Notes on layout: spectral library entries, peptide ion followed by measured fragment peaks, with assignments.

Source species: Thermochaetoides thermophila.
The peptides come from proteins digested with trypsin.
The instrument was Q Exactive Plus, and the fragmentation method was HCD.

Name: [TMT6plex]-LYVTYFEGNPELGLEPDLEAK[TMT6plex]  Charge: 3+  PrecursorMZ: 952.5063
100.168	24	?
120.080	83	imm(F)
136.075	46	imm(Y)
143.117	27	?
173.468	194	?
199.107	88	int. PE-CO
212.102	23	int. NP
213.086	81	int. PD
227.102	271	int. PE
230.169	95	intact tag
277.117	47	int. FE
312.192	23	?
324.118	41	?
326.170	29	int. PDL
340.185	84	int. PEL
343.253	43	b1+
376.274	146	y1+
397.208	56	int. PELG
409.207	26	?
426.245	49	?
447.311	256	y2+
451.261	57	y6++
455.213	33	int. LEPD
482.298	37	?
506.315	67	b2+
508.785	31	?
510.291	29	int. PELGL
576.354	156	y3+
605.384	147	b3+
639.333	41	int. PELGLE
688.423	71	b4-H2O+
689.438	214	y4+
706.432	210	b4+
707.363	29	?
707.867	31	?
749.375	22	?
763.373	89	?
804.465	92	y5+
841.503	47	a5+
848.425	27	?
851.483	85	b5-H2O+
869.495	316	b5+
883.506	30	y6-H2O+
900.513	48	?
901.517	999	y6+
988.568	27	a6+
1012.550	80	y7-H2O+
1016.563	188	b6+
1030.560	193	y7+
1117.609	26	a7+
1143.644	57	y8+
1145.604	206	b7+
1200.663	214	y9+
1202.629	174	b8+
1219.655	34	?
1271.643	45	?
1288.672	90	a9+
1298.651	26	b9-H2O+
1299.650	61	b9-NH3+
1313.747	62	y10+
1315.663	22	?
1316.668	407	b9+
1539.840	25	y12+
1542.763	34	b11+
Certainty: very strong

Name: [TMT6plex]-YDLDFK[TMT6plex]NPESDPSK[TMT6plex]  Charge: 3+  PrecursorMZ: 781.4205
173.149	19	?
173.466	48	?
175.156	20	?
230.170	265	intact tag
248.180	44	?
365.237	22	a1+
376.275	97	y1+
393.233	56	b1+
406.241	25	?
429.160	19	int. PESD
463.307	32	y2+
508.259	174	b2+
542.349	19	y3-H2O+
559.357	39	?
560.359	999	y3+
572.360	31	?
606.852	36	?
619.374	29	int. FK[TMT6plex]N
620.851	122	b6++
663.875	65	?
671.427	34	?
675.386	43	y4+
677.375	23	?
677.873	264	b7++
726.397	21	b8++
727.950	20	?
728.449	183	?
730.409	30	y9++
736.370	308	b4+
742.467	33	?
761.436	22	?
762.418	95	y5+
771.445	19	?
775.419	72	parent-H2O+++
775.749	190	parent-NH3+++
776.927	34	?
790.919	129	b9++
803.439	19	?
803.945	260	y10++
834.439	50	b10++
843.446	19	?
861.457	31	y11++
882.947	37	b11-H2O++
883.442	83	b5+
891.455	75	y6+
891.950	810	b11++
900.461	21	?
918.000	95	y12++
973.527	19	?
975.513	55	y13++
988.514	197	y7+
990.534	25	?
993.500	26	?
1047.528	54	?
1057.047	63	?
1084.059	28	?
1084.561	56	?
1092.567	69	?
1093.063	259	?
1102.557	57	y8+
1197.615	26	?
1200.617	25	?
1275.642	23	?
1354.746	25	b7+
Certainty: very strong

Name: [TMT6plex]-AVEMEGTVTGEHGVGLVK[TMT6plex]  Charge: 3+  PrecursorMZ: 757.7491
110.071	426	imm(H)
173.466	88	?
195.087	95	int. HG
230.169	235	intact tag
248.180	98	?
273.211	39	a1+
301.206	93	b1+
324.129	41	int. GEH
376.274	398	y1+
400.275	71	b2+
465.232	49	?
469.801	351	y7++
474.238	56	?
475.342	295	y2+
514.765	96	?
529.317	150	b3+
543.309	77	?
562.833	64	y9++
565.289	41	?
574.295	47	?
588.426	131	y3+
593.802	48	?
613.357	103	y10++
644.450	38	?
645.448	905	y4+
660.358	132	b4+
721.860	123	?
726.852	68	b12-H2O++
735.857	360	b12++
744.517	330	y5+
745.746	46	?
751.747	217	parent-H2O+++
755.361	52	b13-H2O++
764.367	601	b13++
789.400	223	b5+
799.904	131	?
800.532	42	?
801.538	999	y6+
813.901	224	b14++
842.412	194	b15++
846.420	163	b6+
871.966	45	y15++
884.963	39	?
898.955	96	b16++
903.444	53	?
919.471	64	a7+
929.455	143	b7-H2O+
936.487	40	y16++
938.598	221	y7+
947.468	388	b7+
986.019	44	y17++
1028.524	88	b8-H2O+
1046.536	212	b8+
1049.548	38	?
1050.066	39	?
1057.558	82	?
1058.564	170	?
1124.659	105	y9+
1147.580	110	b9+
1186.591	43	b10-H2O+
1204.607	103	b10+
1225.709	96	y10+
1305.654	85	a11+
1333.647	441	b11+
Certainty: very strong

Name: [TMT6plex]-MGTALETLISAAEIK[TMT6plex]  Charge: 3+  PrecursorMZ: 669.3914
120.080	75	?
159.076	60	int. GT
159.091	80	?
173.466	243	?
183.112	54	int. IS-H2O
187.143	54	?
195.076	63	?
201.086	53	int. AE
201.123	55	int. IS
213.087	176	?
230.169	172	intact tag
296.196	80	?
297.154	61	?
322.220	53	?
326.169	98	?
352.204	91	?
376.275	991	y1+
416.725	200	?
418.196	61	?
442.321	110	?
444.247	53	?
458.243	596	?
467.248	360	?
489.358	850	y2+
500.787	78	?
505.318	69	?
514.784	365	?
519.279	67	b3+
523.791	120	?
541.389	136	?
546.381	81	?
580.332	57	?
590.315	440	b4+
600.391	77	y3-H2O+
614.843	50	?
617.397	49	?
618.401	770	y3+
624.425	68	?
639.869	372	?
642.435	76	?
643.433	306	?
646.359	75	?
689.439	950	y4+
696.412	467	?
703.400	580	b5+
752.953	231	?
760.475	421	y5+
771.481	180	?
790.450	112	?
803.462	98	?
829.494	60	y6-H2O+
832.442	719	b6+
847.507	998	y6+
889.469	55	?
905.492	58	a7+
915.479	794	b7-H2O+
932.491	53	?
933.489	999	b7+
960.591	254	y7+
999.590	91	?
1018.572	105	a8+
1028.559	176	b8-H2O+
1046.573	635	b8+
1159.658	98	b9+
Certainty: very strong

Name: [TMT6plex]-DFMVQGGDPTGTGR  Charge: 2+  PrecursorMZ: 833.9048
119.944	14	?
158.092	17	y1-NH3+
173.466	33	?
175.118	39	y1+
215.113	13	y2-NH3+
230.169	81	intact tag
232.140	12	y2+
248.180	32	?
273.211	23	?
345.196	135	b1+
373.182	14	y4-NH3+
390.208	18	y4+
464.269	41	a2+
492.264	116	b2+
526.272	14	?
528.278	13	?
544.282	36	?
552.284	13	?
570.298	45	y6-H2O+
571.281	50	y6-NH3+
588.308	999	y6+
595.309	46	a3+
623.305	205	b3+
694.378	37	a4+
722.373	149	b4+
739.399	12	?
749.418	21	?
760.357	11	y8+
811.891	17	?
812.392	20	?
817.377	53	y9+
822.435	18	a5+
824.900	24	parent-H2O++
825.396	44	parent-NH3++
850.431	94	b5+
907.453	29	b6+
927.427	10	y10-H2O+
928.412	21	y10-NH3+
945.437	54	y10+
964.474	26	b7+
982.485	10	?
1007.518	22	?
1044.503	53	y11+
1061.486	14	b8-H2O+
1062.477	27	b8-NH3+
1079.500	506	b8+
1175.544	33	y12+
1322.613	51	y13+
1437.638	16	?
1508.666	10	?
1509.675	37	?
1511.682	43	?
1512.684	54	?
Certainty: very strong